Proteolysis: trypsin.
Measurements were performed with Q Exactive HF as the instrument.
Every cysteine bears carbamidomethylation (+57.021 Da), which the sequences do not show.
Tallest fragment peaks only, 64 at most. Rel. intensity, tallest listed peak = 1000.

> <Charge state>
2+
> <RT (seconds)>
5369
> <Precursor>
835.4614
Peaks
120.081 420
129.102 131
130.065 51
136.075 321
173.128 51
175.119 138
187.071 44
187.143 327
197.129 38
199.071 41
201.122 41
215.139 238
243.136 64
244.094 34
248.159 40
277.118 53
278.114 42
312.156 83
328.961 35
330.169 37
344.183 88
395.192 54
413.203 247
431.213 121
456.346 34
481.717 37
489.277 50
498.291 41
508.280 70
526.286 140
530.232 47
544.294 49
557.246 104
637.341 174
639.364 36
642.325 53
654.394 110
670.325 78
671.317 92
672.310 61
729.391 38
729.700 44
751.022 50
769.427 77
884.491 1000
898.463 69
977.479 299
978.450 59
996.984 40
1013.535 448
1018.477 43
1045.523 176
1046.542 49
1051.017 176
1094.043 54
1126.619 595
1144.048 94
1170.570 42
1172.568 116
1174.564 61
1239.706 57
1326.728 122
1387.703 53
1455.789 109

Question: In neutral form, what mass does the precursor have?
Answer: 1668.908 Da, calculated as (m/z − 1.00728) × 2.

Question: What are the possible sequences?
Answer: TIESILEPVAQQVSR
How sure: 99%

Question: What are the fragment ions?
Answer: 884.491: y8, 1126.619: y10, 1013.535: y9, 187.143: a2, 413.203: b4-H2O, 215.139: b2, 526.286: b5-H2O, 175.119: y1, 1326.728: y12, 431.213: b4, 1455.789: y13, 344.183: b3, 769.427: y7-H2O, 243.136: int IE, 1239.706: y11, 173.128: int SI-CO, 489.277: y4, 544.294: b5, 201.122: int SI, 197.129: b2-H2O, 639.364: b6-H2O

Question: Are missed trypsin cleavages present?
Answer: There are none.

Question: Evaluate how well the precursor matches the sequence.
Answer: The calculated m/z comes out at 835.4596, for an error of +2.2 ppm.